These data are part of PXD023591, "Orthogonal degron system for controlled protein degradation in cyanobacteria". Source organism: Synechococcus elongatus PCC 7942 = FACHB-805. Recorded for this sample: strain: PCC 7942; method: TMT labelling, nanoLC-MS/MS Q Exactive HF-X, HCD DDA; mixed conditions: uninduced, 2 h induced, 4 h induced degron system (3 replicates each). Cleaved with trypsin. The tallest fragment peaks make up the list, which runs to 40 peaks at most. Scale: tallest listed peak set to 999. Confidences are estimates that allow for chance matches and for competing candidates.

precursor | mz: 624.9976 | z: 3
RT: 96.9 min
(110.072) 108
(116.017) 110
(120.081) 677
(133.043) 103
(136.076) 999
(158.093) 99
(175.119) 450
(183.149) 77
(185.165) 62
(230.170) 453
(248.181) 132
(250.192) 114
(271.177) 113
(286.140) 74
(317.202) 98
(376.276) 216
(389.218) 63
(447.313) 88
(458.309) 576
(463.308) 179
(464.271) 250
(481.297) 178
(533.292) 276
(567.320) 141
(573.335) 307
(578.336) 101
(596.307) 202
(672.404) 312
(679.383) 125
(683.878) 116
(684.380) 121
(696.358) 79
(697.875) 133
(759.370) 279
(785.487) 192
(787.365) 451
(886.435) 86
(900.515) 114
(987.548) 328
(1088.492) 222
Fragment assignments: 120.08: Imm-F | 133.04: Imm-C(cam) | 136.08: Imm-Y | 158.09: y1-NH3+ | 175.12: y1+ | 230.17: whole tag | 271.18: y2-NH3+ | 286.14: DGL internal | 317.20: b1+ | 458.31: y4+ | 464.27: b2+ | 573.34: y5+ | 596.31: a3+ | 672.40: y6+ | 696.36: y12-H2O++ | 759.37: a4+ | 785.49: y7+ | 787.37: b4+ | 886.44: b5+ | 900.52: y8+ | 987.55: y9+ | 1088.49: b7+
Best match: [TMT6plex]-SFC[Carbamidomethyl]YVSDLVDGLIR 0.99
Calculated monoisotopic mass: 1871.9654 Da
Precursor mass error: +3.0 ppm
Backbone bonds with an ion: 10 of 13
Order taken from the database: C3-Y4, G11-I13